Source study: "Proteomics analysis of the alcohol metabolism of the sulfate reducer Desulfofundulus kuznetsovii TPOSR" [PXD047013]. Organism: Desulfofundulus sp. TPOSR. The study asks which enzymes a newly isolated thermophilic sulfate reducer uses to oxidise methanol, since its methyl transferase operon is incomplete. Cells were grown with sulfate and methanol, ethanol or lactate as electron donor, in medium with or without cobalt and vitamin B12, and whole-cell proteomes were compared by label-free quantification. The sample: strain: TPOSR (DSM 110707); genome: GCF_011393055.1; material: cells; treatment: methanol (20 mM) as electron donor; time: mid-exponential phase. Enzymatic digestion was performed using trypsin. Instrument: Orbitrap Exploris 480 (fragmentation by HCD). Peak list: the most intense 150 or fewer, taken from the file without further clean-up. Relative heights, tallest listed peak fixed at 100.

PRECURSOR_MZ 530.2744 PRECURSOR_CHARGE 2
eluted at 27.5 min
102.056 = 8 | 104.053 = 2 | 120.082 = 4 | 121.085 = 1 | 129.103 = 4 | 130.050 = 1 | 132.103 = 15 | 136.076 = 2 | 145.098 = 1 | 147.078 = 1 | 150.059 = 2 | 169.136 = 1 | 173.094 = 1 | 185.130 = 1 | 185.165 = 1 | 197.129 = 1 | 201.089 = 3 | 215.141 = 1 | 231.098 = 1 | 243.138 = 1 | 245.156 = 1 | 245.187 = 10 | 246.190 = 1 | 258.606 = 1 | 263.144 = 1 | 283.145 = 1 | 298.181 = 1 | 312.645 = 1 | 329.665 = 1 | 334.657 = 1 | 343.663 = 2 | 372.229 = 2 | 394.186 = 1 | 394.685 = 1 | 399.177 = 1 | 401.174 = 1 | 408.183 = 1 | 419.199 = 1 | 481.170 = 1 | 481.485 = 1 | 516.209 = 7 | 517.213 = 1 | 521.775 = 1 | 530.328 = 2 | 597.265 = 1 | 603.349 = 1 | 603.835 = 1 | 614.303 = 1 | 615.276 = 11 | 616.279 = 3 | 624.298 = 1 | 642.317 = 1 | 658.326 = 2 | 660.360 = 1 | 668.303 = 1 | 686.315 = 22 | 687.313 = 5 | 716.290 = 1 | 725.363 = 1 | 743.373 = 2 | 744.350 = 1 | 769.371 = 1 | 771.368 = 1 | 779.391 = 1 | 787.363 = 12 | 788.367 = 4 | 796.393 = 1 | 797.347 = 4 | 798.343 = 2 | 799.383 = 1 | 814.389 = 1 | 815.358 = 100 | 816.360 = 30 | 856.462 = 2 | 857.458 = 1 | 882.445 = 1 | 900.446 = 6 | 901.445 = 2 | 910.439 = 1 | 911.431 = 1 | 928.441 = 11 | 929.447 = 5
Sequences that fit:
- ERDDVAEIL - secure, 99%
Error: +9.3 ppm | Share of listed intensity explained: 84% | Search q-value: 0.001 | Precursor neutral mass: 1058.534 Da | Stretches of unproven order: E1-D4
Marked peaks: 815.358 b7; 816.360 b7 isotope; 686.315 b6; 132.103 y1; 787.363 a7; 928.441 b8; 615.276 b5; 245.187 y2; 102.056 a1; 516.209 b4; 900.446 a8; 687.313 b6 isotope; 929.447 b8 isotope; 797.347 b7-H2O; 788.367 a7 isotope; 201.089 internal AE; 616.279 b5 isotope; 901.445 a8 isotope; 798.343 b7-H2O isotope; 343.663 b6(2+); 668.303 b6-H2O; 215.141 internal EI-CO; 246.190 y2 isotope; 910.439 b8-H2O; 597.265 b5-H2O; 517.213 b4 isotope; 173.094 internal AE-CO; 408.183 b7(2+); 334.657 b6-H2O(2+); 399.177 b7-H2O(2+); 258.606 b4(2+); 243.138 internal EI